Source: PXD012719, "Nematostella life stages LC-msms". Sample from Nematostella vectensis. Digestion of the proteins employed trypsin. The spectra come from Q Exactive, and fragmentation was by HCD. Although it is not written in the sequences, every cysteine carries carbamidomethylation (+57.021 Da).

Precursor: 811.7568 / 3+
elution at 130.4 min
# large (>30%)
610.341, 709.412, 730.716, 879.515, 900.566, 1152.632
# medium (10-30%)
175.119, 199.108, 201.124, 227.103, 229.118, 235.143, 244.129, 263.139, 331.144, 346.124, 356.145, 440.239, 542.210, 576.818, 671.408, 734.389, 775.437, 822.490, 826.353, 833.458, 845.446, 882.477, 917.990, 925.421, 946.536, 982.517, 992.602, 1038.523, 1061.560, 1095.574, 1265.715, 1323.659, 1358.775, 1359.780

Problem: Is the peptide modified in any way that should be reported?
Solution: No, none to report.

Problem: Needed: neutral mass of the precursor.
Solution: Multiplying (m/z − 1.00728) by 3 gives a neutral mass of 2432.249 Da.

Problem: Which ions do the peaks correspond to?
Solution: 175.119 (y1) | 440.239 (y3) | 610.341 (y5) | 709.412 (y6) | 822.490 (y7) | 879.515 (y8) | 992.602 (y9) | 1152.632 (y10) | 576.818 (y10^2) | 1265.715 (y11) | 775.437 (y14^2) | 882.477 (y16^2) | 917.990 (y17^2) | 982.517 (y18^2) | 1095.574 (y20^2) | 730.716 (y20^3) | 244.129 (b3) | 1038.523 (y19-NH3^2) | 199.108 (internal PE-CO) | 227.103 (internal PE) | 331.144 (internal CLG) | 356.145 (internal PEE) | 542.210 (internal PEEAD)

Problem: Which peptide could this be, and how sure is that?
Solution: GVSPEEADVANVICLGLVGLQHR
Estimated confidence: 99%